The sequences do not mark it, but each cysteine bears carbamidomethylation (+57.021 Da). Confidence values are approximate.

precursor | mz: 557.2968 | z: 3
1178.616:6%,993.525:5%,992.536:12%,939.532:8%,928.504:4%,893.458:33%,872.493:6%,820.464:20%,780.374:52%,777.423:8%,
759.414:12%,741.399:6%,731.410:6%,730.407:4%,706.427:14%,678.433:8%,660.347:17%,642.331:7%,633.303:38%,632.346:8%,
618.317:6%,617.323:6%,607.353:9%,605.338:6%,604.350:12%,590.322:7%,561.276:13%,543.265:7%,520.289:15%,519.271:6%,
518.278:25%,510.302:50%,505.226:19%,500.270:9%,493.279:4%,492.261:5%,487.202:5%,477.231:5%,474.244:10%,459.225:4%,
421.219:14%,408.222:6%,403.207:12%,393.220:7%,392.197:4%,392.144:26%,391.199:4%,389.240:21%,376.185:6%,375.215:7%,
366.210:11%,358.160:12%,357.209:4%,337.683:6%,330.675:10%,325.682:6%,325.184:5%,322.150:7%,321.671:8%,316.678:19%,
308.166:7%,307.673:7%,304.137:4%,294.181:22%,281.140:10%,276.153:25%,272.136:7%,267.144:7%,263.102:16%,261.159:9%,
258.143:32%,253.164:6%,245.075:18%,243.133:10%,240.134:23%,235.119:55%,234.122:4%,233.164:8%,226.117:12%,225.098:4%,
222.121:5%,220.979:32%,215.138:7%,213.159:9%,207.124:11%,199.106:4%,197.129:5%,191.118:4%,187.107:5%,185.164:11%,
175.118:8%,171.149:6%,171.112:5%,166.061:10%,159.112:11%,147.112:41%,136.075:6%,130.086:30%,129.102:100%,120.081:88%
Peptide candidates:
1) EKPHSVVLFDELEK: 0.99
Theoretical neutral mass: 1668.8723 Da | Intensity explained: 53% | Bond coverage: 10 of 13 | Residues the ladder does not order: E1-K2, P3-H4, S5-V6
Assigned peaks:
- 147.112: y1
- 276.153: y2
- 389.240: y3
- 518.278: y4
- 633.303: y5
- 780.374: y6
- 893.458: y7
- 992.536: y8
- 1178.616: y10
- 258.143: b2
- 492.261: b4
- 777.423: b7
- 129.102: y1-H2O
- 130.086: y1-NH3
- 500.270: y4-H2O
- 240.134: b2-H2O
- 474.244: b4-H2O
- 561.276: b5-H2O
- 281.140: b5-H2O++
- 660.347: b6-H2O
- 330.675: b6-H2O++
- 759.414: b7-H2O
- 872.493: b8-H2O
- 304.137: internal PHS-H2O
- 322.150: internal PHS
- 358.160: internal DEL
- 376.185: internal LFD
- 392.144: internal FDE
- 421.219: internal PHSV
- 487.202: internal DELE
- 505.226: internal LFDE
- 520.289: internal PHSVV
- 120.081: Imm-F

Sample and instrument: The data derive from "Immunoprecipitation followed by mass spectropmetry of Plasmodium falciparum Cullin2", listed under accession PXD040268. The sample analysed here came from Plasmodium falciparum 3D7. Conditions of this sample: material: asexual blood-stage parasites (saponin-isolated); genotype: PfCullin-2-cDDHA knock-in (HA-tagged); treatment: bait PfCullin-2-HA; extract: anti-HA immunoprecipitate. Digestion was done with trypsin. For these measurements the instrument was Q Exactive HF and fragmentation was done by HCD.